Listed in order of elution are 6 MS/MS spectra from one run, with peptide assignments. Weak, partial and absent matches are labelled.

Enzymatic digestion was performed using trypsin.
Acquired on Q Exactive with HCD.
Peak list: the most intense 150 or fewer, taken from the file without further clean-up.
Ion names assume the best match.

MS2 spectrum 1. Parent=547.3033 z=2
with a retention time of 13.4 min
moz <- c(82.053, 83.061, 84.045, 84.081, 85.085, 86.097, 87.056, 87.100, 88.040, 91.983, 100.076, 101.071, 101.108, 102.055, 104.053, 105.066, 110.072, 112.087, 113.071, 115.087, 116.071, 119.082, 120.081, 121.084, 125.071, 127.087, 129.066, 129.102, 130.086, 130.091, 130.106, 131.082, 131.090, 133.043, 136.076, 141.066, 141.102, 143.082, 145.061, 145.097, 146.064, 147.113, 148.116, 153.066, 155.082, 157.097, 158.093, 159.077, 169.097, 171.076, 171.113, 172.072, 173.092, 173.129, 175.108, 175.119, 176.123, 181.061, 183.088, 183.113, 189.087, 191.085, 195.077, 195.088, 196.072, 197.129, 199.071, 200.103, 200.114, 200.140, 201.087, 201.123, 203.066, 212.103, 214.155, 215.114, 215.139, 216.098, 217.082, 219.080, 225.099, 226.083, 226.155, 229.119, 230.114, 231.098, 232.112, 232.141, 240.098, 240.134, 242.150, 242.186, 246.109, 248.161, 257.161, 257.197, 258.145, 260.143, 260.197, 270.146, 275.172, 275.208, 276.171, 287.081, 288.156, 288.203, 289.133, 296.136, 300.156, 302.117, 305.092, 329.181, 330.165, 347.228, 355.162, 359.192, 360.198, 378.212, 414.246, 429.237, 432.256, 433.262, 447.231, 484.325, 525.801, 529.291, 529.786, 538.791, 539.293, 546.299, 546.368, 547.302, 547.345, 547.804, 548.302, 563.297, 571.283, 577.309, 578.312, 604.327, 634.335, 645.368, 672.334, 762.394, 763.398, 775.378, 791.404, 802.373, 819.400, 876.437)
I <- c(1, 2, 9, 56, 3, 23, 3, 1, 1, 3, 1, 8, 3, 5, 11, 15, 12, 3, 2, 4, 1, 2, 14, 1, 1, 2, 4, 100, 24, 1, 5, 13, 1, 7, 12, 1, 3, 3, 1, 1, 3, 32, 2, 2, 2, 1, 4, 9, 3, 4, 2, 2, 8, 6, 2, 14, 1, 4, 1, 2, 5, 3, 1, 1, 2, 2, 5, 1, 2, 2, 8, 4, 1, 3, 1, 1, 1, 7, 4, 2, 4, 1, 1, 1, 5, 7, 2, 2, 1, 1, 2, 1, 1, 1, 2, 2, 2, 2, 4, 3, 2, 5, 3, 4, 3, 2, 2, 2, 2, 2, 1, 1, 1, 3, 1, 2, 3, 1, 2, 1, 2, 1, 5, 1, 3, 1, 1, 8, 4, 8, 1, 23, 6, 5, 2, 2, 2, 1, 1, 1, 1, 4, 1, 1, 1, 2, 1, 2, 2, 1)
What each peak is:
- y1 +K, 147.11
- y2 +K, 275.21
- b1 +[Carbamyl]-R, 200.11
- b4 +IEE, 571.28
- b5 +T, 672.33
- b6 +F, 819.40
- y1-H2O, 129.10
- y1-NH3, 130.09
- y2-H2O, 257.20
- y6-H2O, 763.40
- b6-NH3, 802.37
- a3, 414.25
- a6, 791.40
- parent-NH3^2, 538.79
- parent^2, 547.30
- imm. E-H2O, 84.05
- imm. K-NH3, 84.08
- imm. L/I, 86.10
- imm. K, 101.11
- imm. E, 102.06
- imm. R-NH3, 112.09
- imm. F, 120.08
- imm. K-NH3 M+1, 85.09
- imm. L/I M+1, 87.10
- imm. F M+1, 121.08
- y1-H2O M+1, 130.11
- y1 M+1, 148.12
- parent-NH3^2 M+1, 539.29
- parent^2 M+1, 547.80
- parent^2 M+2, 548.30
Peptide matches: {"[Carbamyl]-RIEETFKK": 0.40, "another sequence or form": 0.60}

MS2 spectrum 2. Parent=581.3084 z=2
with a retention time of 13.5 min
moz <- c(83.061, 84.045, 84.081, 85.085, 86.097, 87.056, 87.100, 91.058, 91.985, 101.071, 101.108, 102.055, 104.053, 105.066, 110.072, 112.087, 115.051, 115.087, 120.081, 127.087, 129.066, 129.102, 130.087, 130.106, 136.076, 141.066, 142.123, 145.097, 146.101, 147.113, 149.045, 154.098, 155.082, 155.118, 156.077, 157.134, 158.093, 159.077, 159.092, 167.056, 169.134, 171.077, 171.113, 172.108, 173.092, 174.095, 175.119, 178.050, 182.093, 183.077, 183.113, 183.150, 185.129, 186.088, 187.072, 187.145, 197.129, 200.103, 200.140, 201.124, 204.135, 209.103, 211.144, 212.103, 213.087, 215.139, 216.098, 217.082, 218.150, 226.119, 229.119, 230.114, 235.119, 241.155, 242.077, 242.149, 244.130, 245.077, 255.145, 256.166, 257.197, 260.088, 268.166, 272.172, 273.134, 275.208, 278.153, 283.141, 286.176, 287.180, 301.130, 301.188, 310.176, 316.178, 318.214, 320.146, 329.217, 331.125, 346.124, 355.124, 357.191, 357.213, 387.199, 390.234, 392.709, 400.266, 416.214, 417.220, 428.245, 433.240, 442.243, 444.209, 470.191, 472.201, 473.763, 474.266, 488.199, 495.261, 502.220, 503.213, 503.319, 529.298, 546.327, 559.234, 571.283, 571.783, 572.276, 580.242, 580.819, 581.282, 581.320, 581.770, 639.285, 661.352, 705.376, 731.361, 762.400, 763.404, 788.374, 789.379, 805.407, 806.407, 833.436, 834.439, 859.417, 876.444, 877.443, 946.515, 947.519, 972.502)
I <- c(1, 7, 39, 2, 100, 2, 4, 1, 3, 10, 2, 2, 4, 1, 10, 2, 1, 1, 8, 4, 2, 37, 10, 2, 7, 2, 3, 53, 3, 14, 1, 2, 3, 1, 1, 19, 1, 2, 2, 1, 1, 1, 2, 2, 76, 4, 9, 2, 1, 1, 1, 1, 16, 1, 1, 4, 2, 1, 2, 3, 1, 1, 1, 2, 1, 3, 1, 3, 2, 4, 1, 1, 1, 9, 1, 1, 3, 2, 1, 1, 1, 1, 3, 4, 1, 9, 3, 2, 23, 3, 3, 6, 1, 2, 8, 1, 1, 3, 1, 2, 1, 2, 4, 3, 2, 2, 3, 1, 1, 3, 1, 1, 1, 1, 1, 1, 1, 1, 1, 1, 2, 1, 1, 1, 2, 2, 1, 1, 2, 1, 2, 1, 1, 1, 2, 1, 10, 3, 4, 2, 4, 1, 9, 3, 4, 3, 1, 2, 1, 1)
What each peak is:
- y1 +K, 147.11
- y2 +K[Carbamyl], 318.21
- y3 +D, 433.24
- y4 +I, 546.33
- y5 +D, 661.35
- y7 +GS, 805.41
- y8 +A, 876.44
- b2 +TA, 173.09
- b3 +L, 286.18
- b4 +A, 357.21
- y1-H2O, 129.10
- y1-NH3, 130.09
- y2-NH3, 301.19
- y3-NH3, 416.21
- y4-NH3, 529.30
- y6-NH3, 731.36
- y7-NH3, 788.37
- y8-NH3, 859.42
- y9-NH3, 972.50
- b2-H2O, 155.08
- b3-H2O, 268.17
- a2, 145.10
- a4, 329.22
- int AG-CO, 101.07
- int AG, 129.07
- int AL-CO, 157.13
- int AL, 185.13
- int DI-CO, 201.12
- int AGS, 216.10
- int DI, 229.12
- int GSD-H2O, 242.08
- int LAG, 242.15
- int ALA, 256.17
- int GSD, 260.09
- int AGSD, 331.13
- imm. K-NH3, 84.08
- imm. L/I, 86.10
- imm. K, 101.11
- imm. K-NH3 M+1, 85.09
- imm. L/I M+1, 87.10
- y1-H2O M+1, 130.11
- a2 M+1, 146.10
- b2 M+1, 174.10
- b3 M+1, 287.18
- y3-NH3 M+1, 417.22
- y7-NH3 M+1, 789.38
- y7 M+1, 806.41
- y8 M+1, 877.44
Peptide matches: {"TALAGSDIDK[Carbamyl]K": 0.90}

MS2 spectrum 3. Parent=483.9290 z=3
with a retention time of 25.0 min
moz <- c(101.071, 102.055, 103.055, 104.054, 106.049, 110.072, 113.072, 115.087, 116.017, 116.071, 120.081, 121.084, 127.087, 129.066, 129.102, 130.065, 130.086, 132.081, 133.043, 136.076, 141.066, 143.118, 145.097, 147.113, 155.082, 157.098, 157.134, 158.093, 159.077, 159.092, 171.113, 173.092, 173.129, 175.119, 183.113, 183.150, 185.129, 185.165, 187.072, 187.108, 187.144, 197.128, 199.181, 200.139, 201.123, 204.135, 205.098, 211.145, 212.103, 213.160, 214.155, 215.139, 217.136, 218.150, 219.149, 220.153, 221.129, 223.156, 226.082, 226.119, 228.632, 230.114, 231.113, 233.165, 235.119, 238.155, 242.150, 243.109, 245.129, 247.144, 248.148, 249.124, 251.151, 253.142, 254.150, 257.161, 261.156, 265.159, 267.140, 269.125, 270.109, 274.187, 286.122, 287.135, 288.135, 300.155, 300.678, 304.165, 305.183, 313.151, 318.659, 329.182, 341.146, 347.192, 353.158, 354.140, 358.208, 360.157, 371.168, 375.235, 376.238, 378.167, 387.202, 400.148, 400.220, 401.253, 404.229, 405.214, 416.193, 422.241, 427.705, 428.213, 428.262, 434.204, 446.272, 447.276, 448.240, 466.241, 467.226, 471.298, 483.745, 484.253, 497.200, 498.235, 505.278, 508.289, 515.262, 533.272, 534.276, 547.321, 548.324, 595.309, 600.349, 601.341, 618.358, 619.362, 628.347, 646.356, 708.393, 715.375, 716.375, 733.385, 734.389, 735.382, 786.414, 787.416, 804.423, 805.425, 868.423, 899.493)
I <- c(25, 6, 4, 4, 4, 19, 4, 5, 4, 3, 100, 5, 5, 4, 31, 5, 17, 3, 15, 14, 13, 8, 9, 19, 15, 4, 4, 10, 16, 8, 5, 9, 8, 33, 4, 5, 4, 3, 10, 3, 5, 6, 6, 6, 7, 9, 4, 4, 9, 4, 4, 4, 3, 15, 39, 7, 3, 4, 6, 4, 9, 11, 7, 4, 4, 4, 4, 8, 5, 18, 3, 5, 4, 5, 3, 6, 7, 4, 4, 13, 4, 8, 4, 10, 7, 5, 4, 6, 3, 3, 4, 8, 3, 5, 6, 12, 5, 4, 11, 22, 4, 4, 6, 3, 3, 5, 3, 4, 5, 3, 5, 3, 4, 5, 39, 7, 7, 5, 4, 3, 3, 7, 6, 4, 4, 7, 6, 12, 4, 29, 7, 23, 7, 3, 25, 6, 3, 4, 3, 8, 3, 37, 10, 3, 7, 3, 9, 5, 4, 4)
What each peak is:
- y1 +R, 175.12
- y2 +V, 274.19
- y3 +T, 375.24
- y4 +A, 446.27
- y5 +T, 547.32
- y6 +A, 618.36
- y7 +D, 733.39
- y8 +A, 804.42
- b2 +VF, 247.14
- b3 +G, 304.17
- b4 +T, 405.21
- b5 +Q, 533.27
- b6 +L, 646.36
- y1-NH3, 158.09
- y2-NH3, 257.16
- y3-NH3, 358.21
- y4-H2O, 428.26
- y5-H2O^2, 265.16
- y6-H2O, 600.35
- y6-H2O^2, 300.68
- y7-H2O, 715.38
- y8-H2O, 786.41
- y9-H2O, 899.49
- b4-H2O, 387.20
- b5-H2O, 515.26
- b6-H2O, 628.35
- a2, 219.15
- a5, 505.28
- int GT-H2O, 141.07
- int AT-CO, 145.10
- int AT-H2O, 155.08
- int LA-CO, 157.13
- int GT, 159.08
- int AT, 173.09
- int TV-CO, 173.13
- int TV-H2O, 183.11
- int LA, 185.13
- int AD, 187.07
- int TV, 201.12
- int FG, 205.10
- int TQ-H2O, 212.10
- int QL-CO, 214.16
- int TQ, 230.11
- int QL, 242.15
- int GTQ-H2O, 269.13
- int GTQ, 287.14
- int LAD, 300.16
- int GTQL, 400.22
- int QLAD, 428.21
- int FGTQ, 434.20
- imm. Q, 101.07
- imm. F, 120.08
- imm. F M+1, 121.08
- a2 M+1, 220.15
- b2 M+1, 248.15
- y3 M+1, 376.24
- y4 M+1, 447.28
- b5 M+1, 534.28
- y5 M+1, 548.32
- y6 M+1, 619.36
- y7-H2O M+1, 716.38
- y7 M+1, 734.39
- y8-H2O M+1, 787.42
- y8 M+1, 805.43
Peptide matches: {"VFGTQLADATATVR": 0.99}

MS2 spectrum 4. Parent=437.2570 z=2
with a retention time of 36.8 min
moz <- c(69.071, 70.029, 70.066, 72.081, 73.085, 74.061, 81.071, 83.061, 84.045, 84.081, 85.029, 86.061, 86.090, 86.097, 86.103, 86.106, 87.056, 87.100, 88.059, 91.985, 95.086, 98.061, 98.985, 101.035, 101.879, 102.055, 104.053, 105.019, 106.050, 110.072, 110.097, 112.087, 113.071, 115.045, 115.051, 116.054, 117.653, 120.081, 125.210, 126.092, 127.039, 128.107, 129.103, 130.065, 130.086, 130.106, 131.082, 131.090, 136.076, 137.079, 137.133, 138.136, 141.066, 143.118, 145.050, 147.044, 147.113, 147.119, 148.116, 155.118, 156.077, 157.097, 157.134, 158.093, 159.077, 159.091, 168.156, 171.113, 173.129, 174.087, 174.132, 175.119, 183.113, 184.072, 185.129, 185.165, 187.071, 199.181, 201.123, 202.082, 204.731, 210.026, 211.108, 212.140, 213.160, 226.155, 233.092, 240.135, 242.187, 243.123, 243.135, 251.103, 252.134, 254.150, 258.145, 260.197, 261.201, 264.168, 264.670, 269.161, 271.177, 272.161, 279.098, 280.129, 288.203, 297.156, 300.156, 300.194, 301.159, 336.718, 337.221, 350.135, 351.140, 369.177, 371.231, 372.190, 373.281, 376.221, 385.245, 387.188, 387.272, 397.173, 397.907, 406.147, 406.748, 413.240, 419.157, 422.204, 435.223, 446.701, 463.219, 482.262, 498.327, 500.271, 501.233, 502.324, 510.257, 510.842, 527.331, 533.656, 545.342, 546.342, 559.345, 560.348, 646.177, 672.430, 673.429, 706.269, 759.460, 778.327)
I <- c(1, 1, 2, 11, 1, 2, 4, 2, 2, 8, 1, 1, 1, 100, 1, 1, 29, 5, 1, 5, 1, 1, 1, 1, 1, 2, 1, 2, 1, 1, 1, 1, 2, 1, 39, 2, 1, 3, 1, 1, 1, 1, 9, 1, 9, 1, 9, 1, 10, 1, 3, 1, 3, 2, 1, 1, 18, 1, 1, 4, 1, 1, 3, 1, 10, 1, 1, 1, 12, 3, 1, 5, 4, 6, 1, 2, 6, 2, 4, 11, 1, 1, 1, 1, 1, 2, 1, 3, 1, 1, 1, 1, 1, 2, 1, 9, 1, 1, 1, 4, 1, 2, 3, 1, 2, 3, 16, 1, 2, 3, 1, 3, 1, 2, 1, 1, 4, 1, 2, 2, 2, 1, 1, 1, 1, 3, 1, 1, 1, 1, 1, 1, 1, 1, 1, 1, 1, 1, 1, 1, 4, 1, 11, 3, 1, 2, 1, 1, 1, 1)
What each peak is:
- y1 +K, 147.11
- y2 +I, 260.20
- y3 +L, 373.28
- y4 +E, 502.32
- y5 +G, 559.35
- y6 +L, 672.43
- y6^2, 336.72
- y7 +S, 759.46
- b1 +[Carbamyl]-A, 115.05
- b2 +S, 202.08
- b4 +LG, 372.19
- b5 +E, 501.23
- y1-H2O, 129.10
- y1-NH3, 130.09
- y2-H2O, 242.19
- y7-H2O^2, 371.23
- b2-H2O, 184.07
- b3-H2O, 297.16
- a1, 87.06
- a2, 174.09
- int LG-CO, 143.12
- int GE-CO, 159.08
- int LG, 171.11
- int SL-CO, 173.13
- int SL-H2O, 183.11
- int GE, 187.07
- int SL, 201.12
- int SLG-H2O, 240.14
- int EL, 243.14
- int SLG, 258.15
- int LGE, 300.16
- int SLGE, 387.19
- int LGEL, 413.24
- imm. E-H2O, 84.05
- imm. K-NH3, 84.08
- imm. L/I, 86.10
- imm. E, 102.06
- a1 M+1, 88.06
- b1 M+1, 116.05
- y1-H2O M+1, 130.11
- y1-NH3 M+1, 131.09
- y1 M+1, 148.12
- int SL-CO M+1, 174.13
- y2 M+1, 261.20
- int LGE M+1, 301.16
- y6^2 M+1, 337.22
- y5 M+1, 560.35
- y6 M+1, 673.43
Peptide matches: {"[Carbamyl]-ASLGELIK": 0.85, "another sequence or form": 0.15}

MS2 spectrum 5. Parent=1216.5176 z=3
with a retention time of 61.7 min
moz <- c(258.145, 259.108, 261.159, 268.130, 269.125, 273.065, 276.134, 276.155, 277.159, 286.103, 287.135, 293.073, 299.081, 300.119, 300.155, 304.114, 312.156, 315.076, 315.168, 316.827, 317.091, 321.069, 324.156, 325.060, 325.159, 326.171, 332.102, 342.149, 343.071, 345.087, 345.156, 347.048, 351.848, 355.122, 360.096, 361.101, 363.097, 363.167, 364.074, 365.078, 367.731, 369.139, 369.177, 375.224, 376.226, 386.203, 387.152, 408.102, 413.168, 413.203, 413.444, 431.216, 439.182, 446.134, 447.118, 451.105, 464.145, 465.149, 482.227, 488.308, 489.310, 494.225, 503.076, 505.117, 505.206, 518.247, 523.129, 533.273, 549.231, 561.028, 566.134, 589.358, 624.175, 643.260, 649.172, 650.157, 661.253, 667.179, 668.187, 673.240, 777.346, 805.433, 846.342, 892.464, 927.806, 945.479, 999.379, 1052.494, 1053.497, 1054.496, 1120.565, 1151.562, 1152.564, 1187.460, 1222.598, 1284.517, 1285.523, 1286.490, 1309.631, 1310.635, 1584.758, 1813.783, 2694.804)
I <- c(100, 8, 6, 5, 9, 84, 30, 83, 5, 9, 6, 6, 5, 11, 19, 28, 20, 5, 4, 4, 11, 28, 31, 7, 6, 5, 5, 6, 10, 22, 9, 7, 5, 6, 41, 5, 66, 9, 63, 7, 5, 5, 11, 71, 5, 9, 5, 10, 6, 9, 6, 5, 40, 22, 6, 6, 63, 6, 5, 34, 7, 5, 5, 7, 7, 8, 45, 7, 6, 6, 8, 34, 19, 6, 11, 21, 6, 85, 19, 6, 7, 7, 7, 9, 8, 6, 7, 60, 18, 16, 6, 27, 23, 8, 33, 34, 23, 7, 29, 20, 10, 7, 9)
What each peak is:
- y2 +EK, 276.16
- y3 +V, 375.22
- y4 +L, 488.31
- y5 +T, 589.36
- y7 +SE, 805.43
- y8 +S, 892.46
- y9 +C[Carbamidomethyl], 1052.49
- y10 +V, 1151.56
- y11 +A, 1222.60
- y12 +S, 1309.63
- y14 +FQ, 1584.76
- b2 +[Carbamyl]-C[Carbamidomethyl]C[Carbamidomethyl], 364.07
- b3 +S, 451.11
- b4 +D, 566.13
- b5 +T, 667.18
- y2-H2O, 258.15
- b5-H2O, 649.17
- int LF, 261.16
- int QSA-H2O, 269.13
- int FQ, 276.13
- int SDT-H2O, 286.10
- int QSA, 287.14
- int ADL, 300.16
- int SDT, 304.11
- int PPE, 324.16
- int C[Carbamidomethyl]SD-H2O, 345.09
- int FQS-H2O, 345.16
- int C[Carbamidomethyl]SD, 363.10
- int FQS, 363.17
- int QSAV, 386.20
- int SETL, 431.22
- int PPED, 439.18
- int C[Carbamidomethyl]SDT, 464.15
- y2 M+1, 277.16
- int PPE M+1, 325.16
- b2 M+1, 365.08
- y3 M+1, 376.23
- int C[Carbamidomethyl]SDT M+1, 465.15
- y4 M+1, 489.31
- b5 M+1, 668.19
- y9 M+1, 1053.50
- y9 M+2, 1054.50
- y10 M+1, 1152.56
- y12 M+1, 1310.64
Peptide matches: {"[Carbamyl]-C[Carbamidomethyl]C[Carbamidomethyl]SDTPPEDC[Carbamidomethyl]ERDVADLFQSAVC[Carbamidomethyl]SSETLVEK": 0.70, "another sequence or form": 0.30}

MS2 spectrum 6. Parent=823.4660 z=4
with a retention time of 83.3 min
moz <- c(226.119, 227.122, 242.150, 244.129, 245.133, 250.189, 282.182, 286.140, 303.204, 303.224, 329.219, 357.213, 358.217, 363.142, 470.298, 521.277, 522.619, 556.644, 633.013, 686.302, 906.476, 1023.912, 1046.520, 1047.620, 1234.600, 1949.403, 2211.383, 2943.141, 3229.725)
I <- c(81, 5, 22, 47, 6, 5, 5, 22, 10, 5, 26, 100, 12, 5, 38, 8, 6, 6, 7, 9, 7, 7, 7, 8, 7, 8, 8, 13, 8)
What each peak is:
- y3 +GVK, 303.20
- y5 +AM[Oxidation], 521.28
- b2 +[Carbamyl]-SL, 244.13
- b3 +I, 357.21
- b4 +L, 470.30
- b2-H2O, 226.12
- a3, 329.22
- int GLA, 242.15
- int LGD, 286.14
- b2-H2O M+1, 227.12
- b2 M+1, 245.13
- b3 M+1, 358.22
Peptide matches: {"[Carbamyl]-SLILVGLAQNLPDSTLGDLVPLIAEALAM[Oxidation]GVK": 0.40, "another sequence or form": 0.60}